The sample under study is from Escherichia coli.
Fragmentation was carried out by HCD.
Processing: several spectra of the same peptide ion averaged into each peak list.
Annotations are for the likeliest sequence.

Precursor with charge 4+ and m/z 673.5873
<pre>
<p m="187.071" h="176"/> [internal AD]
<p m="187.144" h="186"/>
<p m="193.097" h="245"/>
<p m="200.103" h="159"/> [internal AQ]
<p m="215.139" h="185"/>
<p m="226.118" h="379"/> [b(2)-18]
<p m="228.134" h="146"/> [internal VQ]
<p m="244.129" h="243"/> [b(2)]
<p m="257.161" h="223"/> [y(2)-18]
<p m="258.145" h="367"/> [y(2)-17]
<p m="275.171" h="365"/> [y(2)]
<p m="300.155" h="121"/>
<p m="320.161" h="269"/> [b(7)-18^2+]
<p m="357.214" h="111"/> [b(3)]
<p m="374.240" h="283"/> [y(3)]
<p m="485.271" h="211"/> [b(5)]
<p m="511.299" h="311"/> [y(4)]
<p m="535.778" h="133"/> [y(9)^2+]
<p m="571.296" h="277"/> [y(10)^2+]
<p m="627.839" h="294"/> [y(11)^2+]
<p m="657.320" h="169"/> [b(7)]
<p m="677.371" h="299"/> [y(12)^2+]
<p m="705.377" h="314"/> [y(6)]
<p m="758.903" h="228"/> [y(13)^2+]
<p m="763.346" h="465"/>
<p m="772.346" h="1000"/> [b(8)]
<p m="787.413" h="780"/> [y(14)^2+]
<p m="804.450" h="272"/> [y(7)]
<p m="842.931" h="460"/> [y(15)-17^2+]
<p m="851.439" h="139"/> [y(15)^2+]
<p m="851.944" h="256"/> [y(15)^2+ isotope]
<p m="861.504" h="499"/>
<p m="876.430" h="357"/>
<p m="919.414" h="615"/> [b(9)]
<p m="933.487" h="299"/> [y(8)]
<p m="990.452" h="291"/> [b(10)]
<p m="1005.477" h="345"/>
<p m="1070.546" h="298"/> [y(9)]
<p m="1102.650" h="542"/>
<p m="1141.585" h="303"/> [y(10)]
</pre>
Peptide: DKLGADGDFAQGYVIAHEVGHHVQK (prob. 99%)
Modified residues: none
Explained intensity: 77%
From protein: Uncharacterized protein YpfJ (ypfJ, P64429)
Stretches of unproven order: D1-K2, G4-A5, D6-G7, G20-H21, Q24-K25